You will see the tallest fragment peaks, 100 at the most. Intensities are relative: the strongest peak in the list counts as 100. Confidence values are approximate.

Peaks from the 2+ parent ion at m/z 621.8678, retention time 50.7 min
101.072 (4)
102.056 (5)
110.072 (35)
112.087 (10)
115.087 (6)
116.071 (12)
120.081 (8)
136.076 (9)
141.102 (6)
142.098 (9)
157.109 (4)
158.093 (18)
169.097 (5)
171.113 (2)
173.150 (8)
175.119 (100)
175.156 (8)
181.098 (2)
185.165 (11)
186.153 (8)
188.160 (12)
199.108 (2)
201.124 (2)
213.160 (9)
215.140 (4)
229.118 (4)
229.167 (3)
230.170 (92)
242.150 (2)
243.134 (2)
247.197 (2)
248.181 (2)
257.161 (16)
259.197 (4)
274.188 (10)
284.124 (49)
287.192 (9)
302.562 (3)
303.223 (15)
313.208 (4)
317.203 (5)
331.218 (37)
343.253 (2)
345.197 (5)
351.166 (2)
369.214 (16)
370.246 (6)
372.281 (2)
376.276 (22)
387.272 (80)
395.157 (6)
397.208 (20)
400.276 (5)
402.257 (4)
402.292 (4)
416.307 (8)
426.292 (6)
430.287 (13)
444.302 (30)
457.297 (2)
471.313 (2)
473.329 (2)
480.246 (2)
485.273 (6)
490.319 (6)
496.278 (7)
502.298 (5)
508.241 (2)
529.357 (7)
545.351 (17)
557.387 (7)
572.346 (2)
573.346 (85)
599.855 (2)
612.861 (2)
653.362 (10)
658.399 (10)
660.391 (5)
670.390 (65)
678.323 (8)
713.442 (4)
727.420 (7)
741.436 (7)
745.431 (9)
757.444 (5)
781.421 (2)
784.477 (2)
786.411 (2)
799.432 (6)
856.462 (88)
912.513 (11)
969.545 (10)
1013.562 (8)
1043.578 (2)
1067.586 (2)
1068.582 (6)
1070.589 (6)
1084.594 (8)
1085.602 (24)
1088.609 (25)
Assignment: [TMT6plex]-TLEPADIVR (0.99)
Modified residues: a TMT 6/10/11-plex tag on the N-terminus; Calculated mass: 1241.7182 Da; Intensity explained: 63%; Cleavages seen: 7 of 8; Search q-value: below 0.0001
Marked peaks: 175.119 (y1 +R), 274.188 (y2 +V), 387.272 (y3 +I), 502.298 (y4 +D), 799.432 (y7 +EPA), 912.513 (y8 +L), 331.218 (b1 +[TMT6plex]-T), 444.302 (b2 +L), 573.346 (b3 +E), 741.436 (b5 +PA), 856.462 (b6 +D), 969.545 (b7 +I), 157.109 (y1-H2O), 158.093 (y1-NH3), 257.161 (y2-NH3), 370.246 (y3-NH3), 485.273 (y4-NH3), 653.362 (y6-NH3), 781.421 (y7-H2O), 426.292 (b2-H2O), 303.223 (a1), 416.307 (a2), 545.351 (a3), 713.442 (a5), 612.861 (precursor-H2O^2), 141.102 (PA-CO internal), 169.097 (PA internal), 185.165 (IV-CO internal), 201.124 (DI-CO internal), 213.160 (IV internal), 215.140 (LE-CO internal), 229.118 (DI internal), 243.134 (LE internal), 284.124 (PAD internal), 397.208 (PADI internal), 496.278 (PADIV internal), 102.056 (immonium E), 112.087 (immonium R-NH3), 230.170 (cleaved tag)

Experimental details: Species of origin: Mus musculus. Sample details: material: skeletal muscle. Peptides were generated by digestion with trypsin. Spectra from Q Exactive HF.